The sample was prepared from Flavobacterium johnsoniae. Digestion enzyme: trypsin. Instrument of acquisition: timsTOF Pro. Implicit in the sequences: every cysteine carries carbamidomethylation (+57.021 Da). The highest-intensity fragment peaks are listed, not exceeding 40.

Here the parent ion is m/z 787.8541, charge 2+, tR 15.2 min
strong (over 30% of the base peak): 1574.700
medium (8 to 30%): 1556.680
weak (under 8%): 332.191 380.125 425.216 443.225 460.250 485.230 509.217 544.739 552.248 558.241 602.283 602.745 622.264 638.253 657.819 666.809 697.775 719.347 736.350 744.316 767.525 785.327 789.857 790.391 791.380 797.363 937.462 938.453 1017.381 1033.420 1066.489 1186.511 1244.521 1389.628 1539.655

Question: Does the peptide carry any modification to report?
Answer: The answer is no.

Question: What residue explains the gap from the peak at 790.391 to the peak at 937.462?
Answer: Spacing 147.071 -> phenylalanine (F), residue mass 147.068.

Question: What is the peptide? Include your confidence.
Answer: ANGEHEFACVQGQK, 99%

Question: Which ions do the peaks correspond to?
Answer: y3 332.191; y4-NH3 443.225; y4 460.250; b5 509.217; b10++ 558.241; y10++ 602.283; b11++ 622.264; b6 638.253; y11++ 666.809; y6 719.347; b7 785.327; y7 790.391; y8 937.462; y9 1066.489; y10-NH3 1186.511; y12 1389.628; precursor 1574.700